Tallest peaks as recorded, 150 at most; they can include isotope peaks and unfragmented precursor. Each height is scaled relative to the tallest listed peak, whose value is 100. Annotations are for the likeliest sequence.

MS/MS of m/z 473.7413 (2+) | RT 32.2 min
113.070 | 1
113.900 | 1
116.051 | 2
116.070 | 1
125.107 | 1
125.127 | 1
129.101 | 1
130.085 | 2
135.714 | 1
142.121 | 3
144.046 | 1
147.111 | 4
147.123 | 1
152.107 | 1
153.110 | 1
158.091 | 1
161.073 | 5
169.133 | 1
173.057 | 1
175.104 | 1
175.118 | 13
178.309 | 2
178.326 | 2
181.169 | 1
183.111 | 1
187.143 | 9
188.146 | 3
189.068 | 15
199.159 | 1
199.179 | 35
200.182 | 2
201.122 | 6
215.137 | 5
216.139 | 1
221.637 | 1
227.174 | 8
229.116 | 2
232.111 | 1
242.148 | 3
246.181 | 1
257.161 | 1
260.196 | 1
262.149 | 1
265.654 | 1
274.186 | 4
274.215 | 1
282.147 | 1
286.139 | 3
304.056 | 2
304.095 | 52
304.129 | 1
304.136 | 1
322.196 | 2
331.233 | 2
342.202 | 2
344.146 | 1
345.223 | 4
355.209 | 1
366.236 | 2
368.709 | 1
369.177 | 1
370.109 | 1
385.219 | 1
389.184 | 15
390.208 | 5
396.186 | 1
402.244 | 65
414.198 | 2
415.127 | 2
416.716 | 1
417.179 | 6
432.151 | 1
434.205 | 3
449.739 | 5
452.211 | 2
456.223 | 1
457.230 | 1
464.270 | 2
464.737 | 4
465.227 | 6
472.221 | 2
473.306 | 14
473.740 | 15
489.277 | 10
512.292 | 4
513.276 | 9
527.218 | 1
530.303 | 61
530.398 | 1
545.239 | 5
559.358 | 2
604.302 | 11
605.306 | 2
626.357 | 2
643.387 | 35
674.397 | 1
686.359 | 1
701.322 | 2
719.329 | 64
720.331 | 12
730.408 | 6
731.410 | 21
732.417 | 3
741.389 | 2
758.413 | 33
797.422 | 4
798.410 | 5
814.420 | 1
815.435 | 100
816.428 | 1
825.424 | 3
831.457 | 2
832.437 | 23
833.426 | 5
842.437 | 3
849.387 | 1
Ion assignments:
y8: 815.435
y4: 402.244
y5: 530.303
b3: 304.095
y6: 643.387
y7: 758.413
p(2+): 473.740
b2: 189.068
a4: 389.184
y1: 175.118
y5-NH3: 513.276
b4: 417.179
int DL-CO: 201.122
p-NH3(2+): 465.227
a2: 161.073
y8-NH3: 798.410
b5: 545.239
y2: 274.186
y3: 345.223
p-H2O(2+): 464.737
y8-H2O: 797.422
int GDL: 286.139
int LQ: 242.148
y7-NH3: 741.389
int GDLQ: 414.198
y6(2+): 322.196
int DL: 229.116
y6-NH3: 626.357
y1-NH3: 158.091
y5(2+): 265.654
y2-NH3: 257.161
y4-NH3: 385.219
Leading candidate: MGDLQGAVR, 0.99
Modified residues: none | Chemical formula: C38H67N13O13S | Calculated monoisotopic mass: 945.4702 Da | Error: -2.3 ppm | Intensity explained: 59% | Cleavages seen: 8 of 8 | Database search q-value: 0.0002 | Precursor neutral mass: 945.468 Da | Order not fixed by the main ion series: none
Likely also present: LLDDVQSR (2+), giving b2 227.174, y2 262.149, b3 342.202, y3 390.208, b4 457.230, y4 489.277, y5 604.302, y6 719.329

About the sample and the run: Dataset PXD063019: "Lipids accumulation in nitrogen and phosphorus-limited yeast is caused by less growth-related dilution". Species in the dataset: Yarrowia lipolytica and Rhodotorula toruloides. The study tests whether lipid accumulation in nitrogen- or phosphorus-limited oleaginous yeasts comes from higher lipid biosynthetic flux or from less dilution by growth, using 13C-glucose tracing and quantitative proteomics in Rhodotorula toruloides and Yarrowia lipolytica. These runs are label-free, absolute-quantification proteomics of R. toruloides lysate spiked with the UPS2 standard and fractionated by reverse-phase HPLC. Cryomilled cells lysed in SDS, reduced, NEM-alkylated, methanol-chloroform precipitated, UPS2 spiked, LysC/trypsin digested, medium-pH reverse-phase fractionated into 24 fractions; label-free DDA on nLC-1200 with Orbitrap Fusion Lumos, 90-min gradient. Protease for the digest: trypsin. The method of fragmentation was HCD.